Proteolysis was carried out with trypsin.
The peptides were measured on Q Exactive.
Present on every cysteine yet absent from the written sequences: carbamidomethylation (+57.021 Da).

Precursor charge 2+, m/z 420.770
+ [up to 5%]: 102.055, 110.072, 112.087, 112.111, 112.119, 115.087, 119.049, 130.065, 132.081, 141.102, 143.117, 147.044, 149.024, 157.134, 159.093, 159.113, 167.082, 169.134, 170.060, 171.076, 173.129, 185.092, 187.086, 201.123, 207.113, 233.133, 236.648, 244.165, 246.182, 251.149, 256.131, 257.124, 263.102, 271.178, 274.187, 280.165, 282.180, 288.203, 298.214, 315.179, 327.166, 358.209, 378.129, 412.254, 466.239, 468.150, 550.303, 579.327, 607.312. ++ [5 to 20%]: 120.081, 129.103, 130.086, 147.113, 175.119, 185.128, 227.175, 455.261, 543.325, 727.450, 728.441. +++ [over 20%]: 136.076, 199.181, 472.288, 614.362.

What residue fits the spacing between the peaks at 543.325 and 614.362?
The two peaks differ by 71.037; this matches alanine (A), residue mass 71.037.

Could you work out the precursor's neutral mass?
The m/z less the proton mass (1.00728), all multiplied by 2, is 839.525 Da.

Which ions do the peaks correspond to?
175.119 y1+ +R; 288.203 y2+ +I; 472.288 y4+ +PS; 236.648 y4++; 543.325 y5+ +A; 614.362 y6+ +A; 727.450 y7+ +L; 227.175 b2+ +IL; 298.214 b3+ +A; 271.178 y2-NH3+; 358.209 y3-NH3+; 455.261 y4-NH3+; 199.181 a2+; 412.254 precursor-NH3++; 157.134 internal LA-CO; 167.082 internal PS-H2O; 173.129 internal SI-CO; 185.092 internal PS; 185.128 internal LA; 201.123 internal SI; 256.131 internal APS; 327.166 internal AAPS; 112.087 immonium R-NH3

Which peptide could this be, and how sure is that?
ILAAPSIR - secure, 99%

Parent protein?
Redox-sensing transcriptional repressor Rex (rex, S6A4E3, Treponema pedis), residues 6 to 13.